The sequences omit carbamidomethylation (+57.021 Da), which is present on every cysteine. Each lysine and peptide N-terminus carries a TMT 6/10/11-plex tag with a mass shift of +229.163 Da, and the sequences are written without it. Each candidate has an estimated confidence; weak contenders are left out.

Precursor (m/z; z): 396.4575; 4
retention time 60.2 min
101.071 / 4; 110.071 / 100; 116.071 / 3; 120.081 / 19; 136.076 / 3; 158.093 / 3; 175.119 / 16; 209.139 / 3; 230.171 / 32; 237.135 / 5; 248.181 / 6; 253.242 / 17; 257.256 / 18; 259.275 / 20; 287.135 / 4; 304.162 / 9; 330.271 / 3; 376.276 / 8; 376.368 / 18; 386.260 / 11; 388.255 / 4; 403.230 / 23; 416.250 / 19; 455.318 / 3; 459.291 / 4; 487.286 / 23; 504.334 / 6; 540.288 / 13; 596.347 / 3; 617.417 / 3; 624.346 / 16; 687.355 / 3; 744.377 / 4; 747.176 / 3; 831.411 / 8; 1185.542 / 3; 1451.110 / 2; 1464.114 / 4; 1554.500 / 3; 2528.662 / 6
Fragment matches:
175.12: y1+
304.16: y2+
403.23: y3+
540.29: y4+
687.36: y5+
744.38: y6+
831.41: y7+
416.25: b1+
487.29: b2+
624.35: b3+
158.09: y1-NH3+
287.14: y2-NH3+
388.26: a1+
459.29: a2+
596.35: a3+
209.14: int. HV-CO
237.14: int. HV
101.07: Imm-Q
110.07: Imm-H
120.08: Imm-F
230.17: whole tag
Candidate sequences: {"WAHQSGFHVER": "99%"}
PTMs: only the fixed ones | Formula: C69[13C]4H104N21[15N]O18 | Matched intensity: 69% | Backbone bonds with an ion: 10 of 10 | Protein's organism: Mytilus galloprovincialis | Residues whose order the peaks leave open: none

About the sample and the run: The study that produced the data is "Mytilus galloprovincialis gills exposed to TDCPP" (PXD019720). The sample derives from Mytilus galloprovincialis. Sample conditions: run type: fraction series; material: gills; mixed conditions: control, solvent control (acetone) and TDCPP 10 µg/L at 7 and 28 days; extract: high pH reversed-phase peptide fraction; fraction: fraction 8. The protease here was trypsin. The instrument in this experiment was LTQ Orbitrap Elite.